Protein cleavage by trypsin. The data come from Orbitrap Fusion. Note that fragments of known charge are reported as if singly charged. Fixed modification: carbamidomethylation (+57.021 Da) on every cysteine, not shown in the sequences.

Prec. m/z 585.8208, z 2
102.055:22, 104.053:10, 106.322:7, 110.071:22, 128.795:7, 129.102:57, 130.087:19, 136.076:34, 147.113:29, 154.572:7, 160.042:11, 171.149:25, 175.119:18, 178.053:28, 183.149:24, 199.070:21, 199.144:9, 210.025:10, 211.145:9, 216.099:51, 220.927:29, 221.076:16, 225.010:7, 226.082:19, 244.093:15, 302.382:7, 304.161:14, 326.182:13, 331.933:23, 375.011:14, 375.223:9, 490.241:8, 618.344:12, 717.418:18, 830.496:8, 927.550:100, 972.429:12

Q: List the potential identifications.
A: NEPLVKDVEK (99%)

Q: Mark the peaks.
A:
  147.113 y1
  375.223 y3
  618.344 y5
  717.418 y6
  830.496 y7
  927.550 y8
  244.093 b2
  129.102 y1-H2O
  130.087 y1-NH3
  226.082 b2-H2O
  216.099 a2
  102.055 imm E

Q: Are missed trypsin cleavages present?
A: 1 skipped, after K6.

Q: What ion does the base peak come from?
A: The signal at m/z 927.550 corresponds to y8, namely the last 8 residues (PLVKDVEK), charge 1+.

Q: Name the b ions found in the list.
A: b2.